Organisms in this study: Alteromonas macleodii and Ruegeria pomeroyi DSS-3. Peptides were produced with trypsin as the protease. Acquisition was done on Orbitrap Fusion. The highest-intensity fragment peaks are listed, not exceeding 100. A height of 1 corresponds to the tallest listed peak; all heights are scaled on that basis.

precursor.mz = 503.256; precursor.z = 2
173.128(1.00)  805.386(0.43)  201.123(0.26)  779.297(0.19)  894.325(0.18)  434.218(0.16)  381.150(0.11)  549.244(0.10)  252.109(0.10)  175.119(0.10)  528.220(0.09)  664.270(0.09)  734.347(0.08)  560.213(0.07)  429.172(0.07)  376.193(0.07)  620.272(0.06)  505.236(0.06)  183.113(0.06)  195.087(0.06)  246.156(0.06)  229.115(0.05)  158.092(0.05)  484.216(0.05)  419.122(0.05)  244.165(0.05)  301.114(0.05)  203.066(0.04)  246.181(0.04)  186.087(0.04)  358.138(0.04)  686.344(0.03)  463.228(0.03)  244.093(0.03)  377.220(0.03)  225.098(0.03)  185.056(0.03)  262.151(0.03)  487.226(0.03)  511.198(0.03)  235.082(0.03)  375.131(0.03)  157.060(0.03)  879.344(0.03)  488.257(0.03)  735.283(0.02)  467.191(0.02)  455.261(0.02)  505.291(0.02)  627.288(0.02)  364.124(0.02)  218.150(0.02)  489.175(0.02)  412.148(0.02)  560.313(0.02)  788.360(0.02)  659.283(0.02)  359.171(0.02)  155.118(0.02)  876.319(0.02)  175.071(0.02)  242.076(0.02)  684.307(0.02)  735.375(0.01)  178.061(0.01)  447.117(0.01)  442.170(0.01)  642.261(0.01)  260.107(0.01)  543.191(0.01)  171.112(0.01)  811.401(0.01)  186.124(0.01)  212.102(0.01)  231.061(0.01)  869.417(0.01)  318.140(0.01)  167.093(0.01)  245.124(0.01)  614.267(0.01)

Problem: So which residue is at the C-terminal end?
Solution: K = lysine.

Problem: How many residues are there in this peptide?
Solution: It has 9 residues.

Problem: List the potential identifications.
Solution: TVANDQMVK (fairly confident)

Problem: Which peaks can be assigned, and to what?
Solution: 158.092 [internal-AN-CO] | 171.112 [internal-VA] | 173.128 [a2] | 183.113 [b2-H2O] | 186.087 [internal-AN] | 201.123 [b2] | 244.093 [internal-DQ] | 244.165 [a3] | 246.181 [y2] | 260.107 [internal-QM] | 301.114 [internal-AND] | 358.138 [internal-NDQ] | 359.171 [internal-QMV] | 375.131 [internal-DQM] | 377.220 [y3] | 429.172 [internal-ANDQ] | 488.257 [y4-NH3] | 489.175 [internal-NDQM] | 734.347 [y6] | 788.360 [y7-NH3] | 805.386 [y7]
Another precursor seems to contribute: NHEFVGSDDENSR, charge 3, m/z 502.55; its peaks: 175.119 [y1] | 252.109 [b2] | 262.151 [y2] | 376.193 [y3] | 381.150 [b3] | 505.236 [y4] | 528.220 [b4] | 627.288 [b5] | 684.307 [b6] | 879.344 [y8]